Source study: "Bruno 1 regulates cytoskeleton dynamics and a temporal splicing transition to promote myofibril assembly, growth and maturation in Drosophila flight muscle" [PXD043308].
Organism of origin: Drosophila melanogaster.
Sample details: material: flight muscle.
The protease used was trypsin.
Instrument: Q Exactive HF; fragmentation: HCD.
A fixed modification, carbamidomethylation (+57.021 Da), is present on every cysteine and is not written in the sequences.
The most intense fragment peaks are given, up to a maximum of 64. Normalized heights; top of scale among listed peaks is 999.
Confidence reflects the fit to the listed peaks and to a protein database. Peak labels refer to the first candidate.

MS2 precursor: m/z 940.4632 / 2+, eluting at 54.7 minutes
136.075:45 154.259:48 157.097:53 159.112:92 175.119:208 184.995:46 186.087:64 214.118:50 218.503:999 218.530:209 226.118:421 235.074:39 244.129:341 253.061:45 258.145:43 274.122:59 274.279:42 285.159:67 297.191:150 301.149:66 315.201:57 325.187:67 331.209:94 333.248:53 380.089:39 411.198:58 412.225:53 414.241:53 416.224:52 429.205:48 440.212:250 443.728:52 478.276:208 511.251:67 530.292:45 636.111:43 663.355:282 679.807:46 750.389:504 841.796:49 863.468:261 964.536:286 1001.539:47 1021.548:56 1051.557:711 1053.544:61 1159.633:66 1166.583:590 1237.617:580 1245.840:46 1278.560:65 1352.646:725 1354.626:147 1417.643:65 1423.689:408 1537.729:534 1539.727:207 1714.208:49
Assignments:
175.119  y1 +R
331.209  y3 +GV
478.276  y4 +F
663.355  y6 +GQ
750.389  y7 +S
863.468  y8 +L
1051.557  y10 +ST
1166.583  y11 +D
1237.617  y12 +A
1352.646  y13 +D
1423.689  y14 +A
1537.729  y15 +N
157.097  b2 +VG
244.129  b3 +S
226.118  b3-18
325.187  b4-18
440.212  b5-17
511.251  b6-17
186.087  internal-NA
214.118  internal-VN
258.145  internal-LSG
301.149  internal-SVN
Putative IDs:
#1 VGSVNADADSTLSGQFGVR (very strong, 99%)
Mods: none | Theoretical neutral mass: 1878.9072 Da | Explained intensity: 65% | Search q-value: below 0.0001 | Protein: Protein disulfide-isomerase A6 homolog (CaBP1, Q9V438) | Residues: 78-96 | Protein's organism: Drosophila melanogaster | Neutral mass: 1878.912 Da | Stretches of unproven order: V1-G2, S10-T11, G14-Q15, G17-V18